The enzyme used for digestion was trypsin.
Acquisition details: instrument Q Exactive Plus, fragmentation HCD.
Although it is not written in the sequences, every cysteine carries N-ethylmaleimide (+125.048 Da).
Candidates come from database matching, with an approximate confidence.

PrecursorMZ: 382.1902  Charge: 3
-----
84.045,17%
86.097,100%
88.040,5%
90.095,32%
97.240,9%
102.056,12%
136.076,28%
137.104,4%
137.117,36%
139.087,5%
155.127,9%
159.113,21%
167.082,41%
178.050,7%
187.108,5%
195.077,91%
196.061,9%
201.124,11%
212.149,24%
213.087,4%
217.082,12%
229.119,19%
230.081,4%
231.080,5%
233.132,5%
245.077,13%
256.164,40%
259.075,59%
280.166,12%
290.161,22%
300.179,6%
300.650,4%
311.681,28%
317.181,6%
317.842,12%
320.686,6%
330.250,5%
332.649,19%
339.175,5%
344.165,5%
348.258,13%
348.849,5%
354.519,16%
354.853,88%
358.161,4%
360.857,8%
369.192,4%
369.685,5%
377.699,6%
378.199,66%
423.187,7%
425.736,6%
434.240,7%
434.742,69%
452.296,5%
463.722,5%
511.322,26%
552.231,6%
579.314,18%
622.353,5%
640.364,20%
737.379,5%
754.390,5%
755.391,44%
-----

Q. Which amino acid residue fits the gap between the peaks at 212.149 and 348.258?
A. Here the gap is 136.109, a match for lysine (K) with a heavy SILAC label with its residue mass of 136.109.

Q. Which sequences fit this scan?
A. EM[+15.9949]IDEYK[+8.0142]GK[+8.0142]
Reliability: 99%
Other contenders: n/a

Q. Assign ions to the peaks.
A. 84.045 immonium E-H2O | 86.097 immonium L/I | 88.040 immonium D | 102.056 a(1)+ | 136.076 immonium Y | 137.117 y(1)-H2O+ | 155.127 y(1)+ | 201.124 internal ID-CO | 212.149 y(2)+ | 213.087 b(2)-CH4SO+ | 217.082 internal DE-CO | 229.119 internal ID | 245.077 internal DE | 256.164 y(4)++ | 259.075 b(2)-H2O+ | 300.179 internal YK[+8.0142] | 311.681 y(5)-H2O++ | 320.686 y(5)++ | 330.250 y(3)-H2O+ | 339.175 y(8)+++ | 348.258 y(3)+ | 358.161 internal IDE | 360.857 prec-CH4SO+++ | 369.192 y(6)-H2O++ | 369.685 y(6)-NH3++ | 378.199 y(6)++ | 425.736 y(7)-H2O++ | 434.742 y(7)++ | 511.322 y(4)+ | 622.353 y(5)-H2O+ | 640.364 y(5)+ | 737.379 y(6)-H2O+ | 755.391 y(6)+